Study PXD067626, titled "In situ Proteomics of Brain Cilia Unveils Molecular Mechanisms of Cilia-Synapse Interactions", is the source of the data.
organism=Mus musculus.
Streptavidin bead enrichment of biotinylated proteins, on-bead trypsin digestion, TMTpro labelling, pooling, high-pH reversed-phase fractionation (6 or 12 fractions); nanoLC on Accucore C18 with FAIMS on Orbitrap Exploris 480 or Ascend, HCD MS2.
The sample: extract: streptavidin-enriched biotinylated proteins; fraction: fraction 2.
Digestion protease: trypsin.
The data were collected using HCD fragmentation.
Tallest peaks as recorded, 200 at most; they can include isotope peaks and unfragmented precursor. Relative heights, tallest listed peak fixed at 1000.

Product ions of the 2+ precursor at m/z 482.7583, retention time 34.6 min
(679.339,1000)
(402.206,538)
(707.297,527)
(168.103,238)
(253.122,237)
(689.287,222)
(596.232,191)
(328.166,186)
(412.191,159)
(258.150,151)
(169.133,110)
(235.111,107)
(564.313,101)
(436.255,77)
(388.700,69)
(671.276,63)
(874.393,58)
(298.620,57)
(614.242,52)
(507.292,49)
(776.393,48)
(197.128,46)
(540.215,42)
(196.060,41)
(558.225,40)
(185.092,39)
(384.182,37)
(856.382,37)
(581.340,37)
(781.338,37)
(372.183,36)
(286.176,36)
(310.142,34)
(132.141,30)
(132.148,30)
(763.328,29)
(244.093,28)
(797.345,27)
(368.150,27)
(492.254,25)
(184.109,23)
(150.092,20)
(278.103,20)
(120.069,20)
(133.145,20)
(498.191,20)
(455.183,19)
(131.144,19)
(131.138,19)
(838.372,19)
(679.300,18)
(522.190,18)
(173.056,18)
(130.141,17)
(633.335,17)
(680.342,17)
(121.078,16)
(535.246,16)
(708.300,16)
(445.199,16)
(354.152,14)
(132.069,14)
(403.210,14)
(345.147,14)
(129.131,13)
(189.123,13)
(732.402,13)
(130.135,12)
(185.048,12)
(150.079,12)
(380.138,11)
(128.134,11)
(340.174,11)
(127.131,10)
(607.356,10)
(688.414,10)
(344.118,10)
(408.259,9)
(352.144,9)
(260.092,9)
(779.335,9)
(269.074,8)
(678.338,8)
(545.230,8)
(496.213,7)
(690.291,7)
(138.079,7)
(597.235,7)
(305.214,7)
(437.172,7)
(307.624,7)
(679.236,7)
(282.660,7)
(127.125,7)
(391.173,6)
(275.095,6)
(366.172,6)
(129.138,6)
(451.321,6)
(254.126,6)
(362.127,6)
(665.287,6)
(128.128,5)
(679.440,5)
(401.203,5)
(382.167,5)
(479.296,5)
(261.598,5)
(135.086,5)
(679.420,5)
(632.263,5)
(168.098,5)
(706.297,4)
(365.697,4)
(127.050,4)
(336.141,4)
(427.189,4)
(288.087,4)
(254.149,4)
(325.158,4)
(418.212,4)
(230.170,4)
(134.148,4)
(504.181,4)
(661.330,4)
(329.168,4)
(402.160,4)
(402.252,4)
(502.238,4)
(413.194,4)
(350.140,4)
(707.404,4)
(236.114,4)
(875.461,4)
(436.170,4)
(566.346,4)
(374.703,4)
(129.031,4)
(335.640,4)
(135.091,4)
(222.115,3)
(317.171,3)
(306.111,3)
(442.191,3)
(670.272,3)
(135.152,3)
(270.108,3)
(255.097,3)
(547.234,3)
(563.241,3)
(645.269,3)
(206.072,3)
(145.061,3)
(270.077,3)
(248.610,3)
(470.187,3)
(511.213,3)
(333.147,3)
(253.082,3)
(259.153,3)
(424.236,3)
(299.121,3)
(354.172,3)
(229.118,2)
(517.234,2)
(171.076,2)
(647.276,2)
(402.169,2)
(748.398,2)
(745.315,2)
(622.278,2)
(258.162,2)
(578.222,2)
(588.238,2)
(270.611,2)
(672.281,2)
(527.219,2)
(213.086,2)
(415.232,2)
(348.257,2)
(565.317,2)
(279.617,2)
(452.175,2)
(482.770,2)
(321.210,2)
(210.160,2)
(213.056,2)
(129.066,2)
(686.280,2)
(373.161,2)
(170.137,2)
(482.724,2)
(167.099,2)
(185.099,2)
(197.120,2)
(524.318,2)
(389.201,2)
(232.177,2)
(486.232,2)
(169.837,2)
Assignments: 127.125: reporter; 127.131: reporter; 128.128: reporter; 128.134: reporter; 129.131: reporter; 129.138: reporter; 130.135: reporter; 130.141: reporter; 131.138: reporter; 131.144: reporter; 132.141: reporter; 132.148: reporter; 133.145: reporter; 134.148: reporter; 135.152: reporter; 189.123: y2; 244.093: internal AGD; 270.108: internal GDP; 286.176: y3; 305.214: tag ion; 401.203: y4; 408.259: a1; 436.255: b1; 479.296: a2; 507.292: b2; 564.313: b3; 565.317: b3 isotope; 661.330: b4-H2O; 679.339: b4; 680.342: b4 isotope; 748.398: a5; 776.393: b5; 875.461: b6
Suggested sequence: [TMTpro]-MAGDPVA
Match confidence: probable
Modifications: a TMTpro tag on the N-terminus; Monoisotopic mass: 963.5020 Da; Bonds covered: 6 of 6; Species: Mus musculus; Measured neutral mass: 963.502 Da